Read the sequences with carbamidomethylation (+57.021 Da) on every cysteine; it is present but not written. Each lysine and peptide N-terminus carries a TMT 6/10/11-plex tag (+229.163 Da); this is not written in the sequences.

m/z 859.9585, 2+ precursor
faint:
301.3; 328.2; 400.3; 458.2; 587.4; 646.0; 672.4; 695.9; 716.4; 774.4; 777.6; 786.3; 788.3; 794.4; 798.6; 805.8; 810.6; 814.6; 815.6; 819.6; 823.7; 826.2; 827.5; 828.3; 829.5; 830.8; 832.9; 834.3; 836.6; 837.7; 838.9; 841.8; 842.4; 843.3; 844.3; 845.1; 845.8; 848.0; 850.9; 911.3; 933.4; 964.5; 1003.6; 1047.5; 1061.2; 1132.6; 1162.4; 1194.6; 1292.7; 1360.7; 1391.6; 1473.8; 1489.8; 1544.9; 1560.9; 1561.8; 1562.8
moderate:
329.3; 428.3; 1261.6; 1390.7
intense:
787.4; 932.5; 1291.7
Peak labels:
* 301.3 = a1
* 329.3 = b1
* 400.3 = a2
* 428.3 = b2
* 458.2 = y4
* 587.4 = y5
* 672.4 = b4
* 695.9 = y12++
* 716.4 = y6
* 787.4 = b5
* 788.3 = b5 isotope
* 827.5 = y7-H2O
* 850.9 = precursor-H2O++
* 932.5 = y8
* 933.4 = y8 isotope
* 1003.6 = b7
* 1047.5 = y9
* 1132.6 = b8
* 1194.6 = y10
* 1261.6 = b9
* 1291.7 = y11
* 1292.7 = y11 isotope
* 1360.7 = b10
* 1390.7 = y12
* 1391.6 = y12 isotope
* 1473.8 = b11
* 1544.9 = b12
Proposed sequence: VVPFDSEEEVIAR, near certain
Modified residues: only the fixed ones
Calculated monoisotopic mass: 1717.9090 Da
Backbone bonds with an ion: 11 of 12
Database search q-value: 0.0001
Taxon: Rattus norvegicus
Residues the ladder does not order: S6-E7

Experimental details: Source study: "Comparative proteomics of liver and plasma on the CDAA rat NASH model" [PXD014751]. The origin of the sample is Rattus norvegicus. Sample details: strain: Han Wistar (RjHan:WI); time: 12 weeks on diet; diet: CDAA and CSAA animals mixed in one TMT plex. The protein sample was treated with trypsin for digestion. Fragmentation by CID; spectra measured on Orbitrap Fusion Lumos. Low-resolution MS/MS; allow 0.5 m/z on fragment masses.